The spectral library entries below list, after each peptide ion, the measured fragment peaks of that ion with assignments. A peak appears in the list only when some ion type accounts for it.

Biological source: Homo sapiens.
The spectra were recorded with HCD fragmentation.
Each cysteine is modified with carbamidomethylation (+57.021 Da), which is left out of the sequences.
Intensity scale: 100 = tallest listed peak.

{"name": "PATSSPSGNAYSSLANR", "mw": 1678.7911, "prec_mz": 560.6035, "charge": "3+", "x": [136.076,141.102,169.097,172.072,175.119,223.108,251.103,270.144,272.135,289.162,356.156,360.199,426.199,427.194,444.209,473.283,610.287,628.292,647.347,667.301,685.312,782.334,792.403,799.357,810.410,852.385,853.370,870.395,881.449], "intensity": [52,5,8,3,6,4,4,8,3,10,6,38,12,12,11,21,3,4,100,3,4,4,5,11,46,9,19,19,6], "ann": ["imm. Y","a(2)","b(2)","internal-GN","y(1)","internal-YS-CO","internal-YS","b(3)","y(2)-NH3","y(2)","internal-PSGN","y(3)","b(5)-H2O","internal-PSGNA","b(5)","y(4)","b(7)-H2O","b(7)","y(6)","b(8)-H2O","b(8)","b(9)-NH3","y(7)-H2O","b(9)","y(7)","b(10)-H2O","b(10)-NH3","b(10)","y(8)"]}
Estimated confidence: high, 99%

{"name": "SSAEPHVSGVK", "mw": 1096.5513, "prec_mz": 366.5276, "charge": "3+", "x": [129.103,130.087,131.083,147.078,147.114,157.063,159.078,173.093,175.073,201.089,207.125,228.100,235.121,313.687,362.214,390.237,417.731,462.255,478.245,489.307,505.770,577.314,626.367,723.420], "intensity": [16,15,13,35,18,6,15,19,17,12,6,6,22,28,100,21,24,10,8,29,7,13,22,64], "ann": ["y(1)-H2O","y(1)-NH3","internal-SA-CO","a(2)","y(1)","b(2)-H2O","internal-SA","internal-AE-CO","b(2)","internal-AE","internal-PH-CO","b(3)-H2O","internal-PH","y(6)(2+)","y(7)(2+)","y(4)","y(8)-H2O(2+)","y(9)(2+)","internal-PHVSG","y(5)","y(10)(2+)","internal-PHVSGV","y(6)","y(7)"]}
Estimated confidence: high, 99%

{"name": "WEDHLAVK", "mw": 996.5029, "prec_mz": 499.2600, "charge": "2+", "x": [110.072,129.102,130.086,147.113,159.091,246.180,253.094,317.217,366.178,382.133,430.301,437.215,490.745,567.358,682.389,752.337,811.429], "intensity": [31,59,60,58,87,15,16,14,14,8,14,8,100,12,48,22,42], "ann": ["imm. H","y(1)-H2O","y(1)-NH3","y(1)","imm. W","y(2)","internal-DH","y(3)","internal-DHL","internal-EDH","y(4)","internal-DHLA","precursor-NH3(2+)","y(5)","y(6)","b(6)","y(7)"]}
Estimated confidence: high, 99%

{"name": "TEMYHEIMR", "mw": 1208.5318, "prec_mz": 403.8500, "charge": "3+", "x": [110.072,136.076,158.093,175.120,203.103,213.087,231.098,273.134,289.133,301.130,306.161,343.177,419.244,424.708,432.173,530.277,545.742,548.287,685.345], "intensity": [53,33,12,45,60,5,22,5,6,16,21,81,56,19,6,18,7,100,55], "ann": ["imm. H","imm. Y","y(1)-NH3","y(1)","a(2)","b(2)-H2O","b(2)","internal-YH-CO","y(2)-NH3","internal-YH","y(2)","y(5)(2+)","y(3)","y(6)(2+)","internal-MYH","y(4)-H2O","y(8)-H2O(2+)","y(4)","y(5)"]}
Estimated confidence: fairly high, 90%